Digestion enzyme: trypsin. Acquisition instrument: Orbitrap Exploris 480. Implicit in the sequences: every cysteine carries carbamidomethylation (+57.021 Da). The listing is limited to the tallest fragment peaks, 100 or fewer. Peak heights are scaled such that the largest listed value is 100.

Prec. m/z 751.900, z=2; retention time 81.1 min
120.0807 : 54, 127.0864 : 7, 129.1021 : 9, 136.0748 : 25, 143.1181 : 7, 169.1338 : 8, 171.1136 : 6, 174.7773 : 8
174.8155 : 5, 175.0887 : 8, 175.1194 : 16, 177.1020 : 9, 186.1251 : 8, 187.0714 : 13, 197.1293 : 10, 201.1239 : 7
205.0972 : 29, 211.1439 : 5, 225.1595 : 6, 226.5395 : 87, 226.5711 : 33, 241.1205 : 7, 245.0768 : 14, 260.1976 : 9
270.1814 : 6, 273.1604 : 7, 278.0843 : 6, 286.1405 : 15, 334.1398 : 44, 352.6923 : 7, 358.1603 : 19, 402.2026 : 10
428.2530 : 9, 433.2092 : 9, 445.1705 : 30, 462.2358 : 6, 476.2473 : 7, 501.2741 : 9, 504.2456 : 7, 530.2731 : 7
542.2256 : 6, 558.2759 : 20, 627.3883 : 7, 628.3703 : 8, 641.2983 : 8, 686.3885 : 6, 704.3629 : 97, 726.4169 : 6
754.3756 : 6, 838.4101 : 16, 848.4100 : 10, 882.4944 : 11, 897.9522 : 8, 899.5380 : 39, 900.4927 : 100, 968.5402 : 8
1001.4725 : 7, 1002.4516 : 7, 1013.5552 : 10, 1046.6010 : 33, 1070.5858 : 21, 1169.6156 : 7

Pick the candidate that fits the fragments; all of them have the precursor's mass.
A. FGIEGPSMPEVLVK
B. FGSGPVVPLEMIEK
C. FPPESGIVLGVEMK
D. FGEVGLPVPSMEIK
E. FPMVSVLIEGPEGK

The peptide is FGEVGLPVPSMEIK (D).

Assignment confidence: 99%
Assigned peaks:
mz,ion
900.4927,y8
704.3629,y6
120.0807,immonium F
334.1398,b3
205.0972,b2
1070.5858,y10
286.1405,int. GEV
1013.5552,y9
129.1021,y1-H2O
177.1020,a2
260.1976,y2
433.2092,b4
641.2983,int. PVPSME
270.1814,int. VGL